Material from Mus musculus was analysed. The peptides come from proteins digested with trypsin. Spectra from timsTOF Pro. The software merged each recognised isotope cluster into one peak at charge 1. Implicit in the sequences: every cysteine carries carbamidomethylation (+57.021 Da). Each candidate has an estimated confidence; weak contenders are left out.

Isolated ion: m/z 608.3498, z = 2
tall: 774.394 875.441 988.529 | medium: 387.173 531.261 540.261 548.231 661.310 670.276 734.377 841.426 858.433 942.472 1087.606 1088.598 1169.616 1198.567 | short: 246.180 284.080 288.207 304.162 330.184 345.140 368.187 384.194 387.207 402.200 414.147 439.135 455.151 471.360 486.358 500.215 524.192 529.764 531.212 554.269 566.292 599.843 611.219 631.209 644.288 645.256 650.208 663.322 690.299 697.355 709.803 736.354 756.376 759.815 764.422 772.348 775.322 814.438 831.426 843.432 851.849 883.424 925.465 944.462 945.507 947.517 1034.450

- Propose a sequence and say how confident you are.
  KVITLIDEER (confident)

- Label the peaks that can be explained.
  - y2, 304.162
- y4-NH3, 531.212
- y4, 548.231
- precursor-NH3++, 599.843
- y5-NH3, 644.288
- y5, 661.310
- y6-H2O, 756.376
- y6, 774.394
- y7-NH3, 858.433
- y7, 875.441
- y8, 988.529
- y9, 1087.606

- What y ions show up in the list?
  y2, y4, y5, y6, y7, y8 and y9.

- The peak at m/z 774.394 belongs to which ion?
  The ion at m/z 774.394 is y6, corresponding to the last 6 residues (LIDEER), charge 1+.

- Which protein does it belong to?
  Thioredoxin domain-containing protein 3 (Nme8, Q715T0), residues 109 to 118.